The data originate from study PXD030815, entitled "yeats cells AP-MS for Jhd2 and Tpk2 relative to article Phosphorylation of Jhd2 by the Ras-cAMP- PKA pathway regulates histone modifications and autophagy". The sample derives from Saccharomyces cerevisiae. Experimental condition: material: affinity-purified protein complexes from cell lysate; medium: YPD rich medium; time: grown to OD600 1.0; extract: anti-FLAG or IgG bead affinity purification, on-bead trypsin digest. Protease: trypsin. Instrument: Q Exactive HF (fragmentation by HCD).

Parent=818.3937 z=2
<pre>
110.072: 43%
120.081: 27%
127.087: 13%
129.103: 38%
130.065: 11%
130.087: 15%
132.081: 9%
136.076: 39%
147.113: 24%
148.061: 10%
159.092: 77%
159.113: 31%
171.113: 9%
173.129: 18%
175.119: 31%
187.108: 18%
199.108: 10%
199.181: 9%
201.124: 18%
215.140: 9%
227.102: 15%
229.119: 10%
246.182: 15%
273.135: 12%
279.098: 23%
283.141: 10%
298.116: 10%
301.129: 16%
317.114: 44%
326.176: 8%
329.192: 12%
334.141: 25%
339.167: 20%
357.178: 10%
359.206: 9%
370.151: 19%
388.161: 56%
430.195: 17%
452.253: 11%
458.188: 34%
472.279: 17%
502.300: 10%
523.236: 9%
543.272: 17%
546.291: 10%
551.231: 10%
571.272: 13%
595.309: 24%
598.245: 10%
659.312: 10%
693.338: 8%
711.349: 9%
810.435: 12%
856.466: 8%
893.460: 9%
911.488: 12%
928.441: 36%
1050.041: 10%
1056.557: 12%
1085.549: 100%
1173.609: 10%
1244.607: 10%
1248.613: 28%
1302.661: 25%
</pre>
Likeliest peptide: YDITSKPPATVEWE
Probability correct: 70%
Peak identities:
imm. Y	136.08
y1	148.06
imm. W	159.09
b2	279.10
y2	334.14
int. PPATVE	595.31
y8	928.44
b11	1173.61
y11	1244.61
b12	1302.66